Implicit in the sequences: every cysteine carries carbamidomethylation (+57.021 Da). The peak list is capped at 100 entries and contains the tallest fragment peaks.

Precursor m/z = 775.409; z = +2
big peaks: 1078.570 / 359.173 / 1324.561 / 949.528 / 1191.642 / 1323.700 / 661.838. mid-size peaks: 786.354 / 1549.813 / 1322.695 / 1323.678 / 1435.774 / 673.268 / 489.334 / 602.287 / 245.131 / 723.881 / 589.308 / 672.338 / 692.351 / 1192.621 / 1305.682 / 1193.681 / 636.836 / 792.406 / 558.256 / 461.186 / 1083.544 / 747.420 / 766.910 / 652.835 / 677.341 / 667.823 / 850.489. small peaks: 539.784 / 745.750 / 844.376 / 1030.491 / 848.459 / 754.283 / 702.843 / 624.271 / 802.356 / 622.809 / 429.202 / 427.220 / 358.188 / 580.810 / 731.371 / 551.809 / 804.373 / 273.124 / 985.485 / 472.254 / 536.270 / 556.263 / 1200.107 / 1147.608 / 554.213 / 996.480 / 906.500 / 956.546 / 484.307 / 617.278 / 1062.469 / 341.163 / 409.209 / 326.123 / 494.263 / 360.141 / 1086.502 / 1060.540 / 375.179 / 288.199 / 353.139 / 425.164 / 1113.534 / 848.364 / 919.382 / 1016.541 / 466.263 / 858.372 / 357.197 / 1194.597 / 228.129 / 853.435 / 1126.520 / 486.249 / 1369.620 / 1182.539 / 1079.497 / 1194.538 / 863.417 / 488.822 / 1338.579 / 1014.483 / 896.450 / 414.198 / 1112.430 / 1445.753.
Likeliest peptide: NLMIETTEETIKK
How sure: secure
Not ruled out: -
Modified residues: none | Elemental formula: C66H116N16O24S | Calculated monoisotopic mass: 1548.8069 Da | Backbone bonds with an ion: 8 of 12 | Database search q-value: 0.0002 | Protein match: RNA-binding protein 47 (Rbm47, Q91WT8) | Taxon: Mus musculus | Precursor neutral mass: 1548.803 Da
Peak identities:
1078.57: y9
359.17: b3
949.53: y8
1191.64: y10
1323.70: y11 iso1
661.84: y11++
1549.81: precursor
1322.70: y11
1435.77: y12
489.33: y4
1305.68: y11-NH3
461.19: internal ETTE
747.42: y6
766.91: precursor-NH3++
652.84: y11-H2O++
539.78: y9++
848.46: y7
472.25: b4
341.16: b3-H2O
360.14: internal TEE
1060.54: y9-H2O
466.26: y8-H2O++

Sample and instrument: Sample species: Mus musculus. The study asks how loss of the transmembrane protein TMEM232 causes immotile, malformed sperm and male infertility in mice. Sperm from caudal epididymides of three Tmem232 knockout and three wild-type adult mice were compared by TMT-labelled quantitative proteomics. Experimental condition: material: sperm from caudal epididymis; time: 8 weeks old; multiplexed genotypes: Tmem232 knockout and wild type. Protein cleavage by trypsin. Measured on timsTOF Pro. Charge deconvolution was applied to those fragments whose charge was readable.